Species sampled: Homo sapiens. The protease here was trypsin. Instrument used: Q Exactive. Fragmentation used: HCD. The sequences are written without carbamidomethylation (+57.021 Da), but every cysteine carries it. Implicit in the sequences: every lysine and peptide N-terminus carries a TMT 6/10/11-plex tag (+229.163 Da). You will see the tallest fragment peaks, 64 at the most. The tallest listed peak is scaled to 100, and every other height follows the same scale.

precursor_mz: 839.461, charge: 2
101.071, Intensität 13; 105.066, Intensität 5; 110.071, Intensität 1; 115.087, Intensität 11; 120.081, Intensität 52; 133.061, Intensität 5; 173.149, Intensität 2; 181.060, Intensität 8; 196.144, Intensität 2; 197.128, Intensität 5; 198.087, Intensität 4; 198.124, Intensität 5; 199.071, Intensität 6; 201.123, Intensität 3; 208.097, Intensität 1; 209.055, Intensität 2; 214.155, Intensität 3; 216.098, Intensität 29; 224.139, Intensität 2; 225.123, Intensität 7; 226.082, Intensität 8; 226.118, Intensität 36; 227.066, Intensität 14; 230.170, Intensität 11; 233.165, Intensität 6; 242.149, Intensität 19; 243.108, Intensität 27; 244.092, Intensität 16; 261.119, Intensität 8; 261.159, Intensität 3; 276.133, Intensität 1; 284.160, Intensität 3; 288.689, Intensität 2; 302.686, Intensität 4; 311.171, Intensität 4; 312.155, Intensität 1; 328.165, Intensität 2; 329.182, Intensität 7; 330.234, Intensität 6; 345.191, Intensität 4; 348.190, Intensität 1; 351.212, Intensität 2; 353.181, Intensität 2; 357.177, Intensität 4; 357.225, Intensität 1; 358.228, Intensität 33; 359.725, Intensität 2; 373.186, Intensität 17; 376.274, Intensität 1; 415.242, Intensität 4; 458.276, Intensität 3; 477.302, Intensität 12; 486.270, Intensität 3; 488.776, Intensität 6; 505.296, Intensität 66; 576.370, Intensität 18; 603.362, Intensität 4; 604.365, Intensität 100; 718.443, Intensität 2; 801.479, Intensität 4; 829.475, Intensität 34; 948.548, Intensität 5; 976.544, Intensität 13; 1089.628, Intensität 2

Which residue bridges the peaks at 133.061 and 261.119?
They sit 128.058 apart, and that matches glutamine (Q) (residue mass 128.059).

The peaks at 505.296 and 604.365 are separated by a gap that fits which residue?
Difference 99.069, in line with valine (V) (residue mass 99.068).

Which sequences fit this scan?
QFVPQFISQLQN - 99%

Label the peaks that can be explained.
133.061 y1; 261.119 y2; 358.228 b1; 505.296 b2; 604.365 b3; 829.475 b5; 976.544 b6; 1089.628 b7; 243.108 y2-H2O; 244.092 y2-NH3; 357.177 y3-NH3; 330.234 a1; 477.302 a2; 576.370 a3; 801.479 a5; 948.548 a6; 197.128 VP internal; 198.087 SQ-H2O internal; 198.124 PQ-CO internal; 201.123 IS internal; 214.155 QL-CO internal; 216.098 SQ internal; 226.118 PQ internal; 233.165 FI-CO internal; 242.149 QL internal; 261.159 FI internal; 276.133 QF internal; 311.171 ISQ-H2O internal; 329.182 ISQ internal; 348.190 FIS internal; 373.186 PQF internal; 486.270 PQFI internal; 101.071 imm. Q; 120.081 imm. F; 230.170 whole tag

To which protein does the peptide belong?
Collagen alpha-2(VI) chain (COL6A2, P12110), residues 72 to 83.

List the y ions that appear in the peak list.
y1 and y2.

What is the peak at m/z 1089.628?
Ion b7 is the peak at m/z 1089.628: the first 7 residues (QFVPQFI), charge 1+.

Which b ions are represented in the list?
b1, b2, b3, b5, b6 and b7.